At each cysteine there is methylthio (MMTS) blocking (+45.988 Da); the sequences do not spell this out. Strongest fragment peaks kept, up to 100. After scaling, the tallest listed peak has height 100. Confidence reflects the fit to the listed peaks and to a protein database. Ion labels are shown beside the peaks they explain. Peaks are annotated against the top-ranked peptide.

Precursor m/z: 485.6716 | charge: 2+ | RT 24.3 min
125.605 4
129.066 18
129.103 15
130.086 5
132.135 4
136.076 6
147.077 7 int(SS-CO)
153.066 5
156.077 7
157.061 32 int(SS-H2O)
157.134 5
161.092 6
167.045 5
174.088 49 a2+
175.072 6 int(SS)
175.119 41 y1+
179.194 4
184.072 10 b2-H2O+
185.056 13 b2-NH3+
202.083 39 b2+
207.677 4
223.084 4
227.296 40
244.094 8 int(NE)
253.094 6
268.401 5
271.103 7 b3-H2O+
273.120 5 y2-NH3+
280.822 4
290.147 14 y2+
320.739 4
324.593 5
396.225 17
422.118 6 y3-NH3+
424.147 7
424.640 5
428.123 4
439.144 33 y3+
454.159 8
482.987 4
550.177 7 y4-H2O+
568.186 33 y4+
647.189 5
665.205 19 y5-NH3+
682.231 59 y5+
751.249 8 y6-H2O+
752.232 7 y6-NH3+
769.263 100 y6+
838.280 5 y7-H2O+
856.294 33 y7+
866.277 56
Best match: NSSNECDR
Estimated probability: 0.99
Elemental formula: C33H55N13O17S2 | Bonds covered: 7 of 7 | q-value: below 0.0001 | Observed mass: 969.329 Da

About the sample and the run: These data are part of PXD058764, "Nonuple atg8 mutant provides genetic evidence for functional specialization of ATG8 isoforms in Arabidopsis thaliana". Sample: Arabidopsis thaliana. The sample: strain: Col-0; material: seedlings, 7-day-old; extract: streptavidin pull-down of biotinylated proteins, on-bead trypsin digest. The digest was prepared with trypsin. Setup: Orbitrap Exploris 480, HCD.